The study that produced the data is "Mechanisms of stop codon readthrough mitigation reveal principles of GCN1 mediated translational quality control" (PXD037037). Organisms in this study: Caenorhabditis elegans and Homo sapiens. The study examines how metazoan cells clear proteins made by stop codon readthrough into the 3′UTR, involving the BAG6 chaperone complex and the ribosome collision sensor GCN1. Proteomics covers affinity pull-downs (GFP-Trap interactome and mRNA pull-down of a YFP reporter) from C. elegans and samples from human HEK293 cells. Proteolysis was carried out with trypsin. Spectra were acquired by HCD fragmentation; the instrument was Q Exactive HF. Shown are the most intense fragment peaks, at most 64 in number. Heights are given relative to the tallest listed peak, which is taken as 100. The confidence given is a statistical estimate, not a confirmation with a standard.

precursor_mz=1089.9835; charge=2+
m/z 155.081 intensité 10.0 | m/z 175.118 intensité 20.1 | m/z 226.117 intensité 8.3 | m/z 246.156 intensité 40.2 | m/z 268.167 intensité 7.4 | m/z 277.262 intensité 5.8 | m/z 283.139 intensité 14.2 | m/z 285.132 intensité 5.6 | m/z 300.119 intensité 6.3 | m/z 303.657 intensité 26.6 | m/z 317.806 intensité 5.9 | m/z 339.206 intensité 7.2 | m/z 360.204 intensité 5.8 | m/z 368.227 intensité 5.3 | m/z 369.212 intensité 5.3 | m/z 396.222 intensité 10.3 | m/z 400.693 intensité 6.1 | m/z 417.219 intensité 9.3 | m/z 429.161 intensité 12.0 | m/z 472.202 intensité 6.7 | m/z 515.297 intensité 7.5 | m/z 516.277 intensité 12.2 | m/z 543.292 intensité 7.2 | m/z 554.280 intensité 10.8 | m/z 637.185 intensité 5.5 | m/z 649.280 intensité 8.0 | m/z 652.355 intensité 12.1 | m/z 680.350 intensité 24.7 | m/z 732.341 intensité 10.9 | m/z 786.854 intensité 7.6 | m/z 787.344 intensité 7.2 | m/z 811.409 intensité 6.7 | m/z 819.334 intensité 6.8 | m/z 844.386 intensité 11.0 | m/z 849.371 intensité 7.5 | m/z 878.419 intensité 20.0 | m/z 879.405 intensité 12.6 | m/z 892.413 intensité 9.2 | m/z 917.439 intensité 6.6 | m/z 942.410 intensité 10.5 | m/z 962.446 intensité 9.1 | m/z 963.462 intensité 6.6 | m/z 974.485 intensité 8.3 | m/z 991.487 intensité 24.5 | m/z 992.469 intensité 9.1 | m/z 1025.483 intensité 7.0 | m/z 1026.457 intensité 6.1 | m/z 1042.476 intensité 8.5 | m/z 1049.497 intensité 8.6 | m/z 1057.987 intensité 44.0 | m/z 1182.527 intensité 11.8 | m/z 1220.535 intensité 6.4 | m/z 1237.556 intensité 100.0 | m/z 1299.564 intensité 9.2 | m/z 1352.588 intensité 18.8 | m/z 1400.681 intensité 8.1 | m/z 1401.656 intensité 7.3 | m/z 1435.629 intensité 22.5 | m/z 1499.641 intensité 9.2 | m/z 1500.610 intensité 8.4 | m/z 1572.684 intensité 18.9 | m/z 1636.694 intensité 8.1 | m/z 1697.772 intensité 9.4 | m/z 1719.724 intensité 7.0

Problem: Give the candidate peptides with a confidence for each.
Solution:
  GPQLFHM(+15.99)DPSGTFVQC(+57.02)DAR, almost certain

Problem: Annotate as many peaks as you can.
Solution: y1 = 175.118, y2 = 246.156, y11 = 1237.556, y12 = 1352.588, y14 = 1636.694, b2 = 155.081, b3 = 283.139, b4 = 396.222, b5 = 543.292, b6 = 680.350, b8 = 942.410, y11-NH3 = 1220.535, y13-CH4SO = 1435.629, y14-CH4SO = 1572.684, b8-CH4SO = 878.419, a4 = 368.227, a5 = 515.297, a6 = 652.355, parent-CH4SO^2 = 1057.987, int. DPS = 300.119

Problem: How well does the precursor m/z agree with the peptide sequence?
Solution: The calculated m/z comes out at 1089.9884, for an error of -4.5 ppm.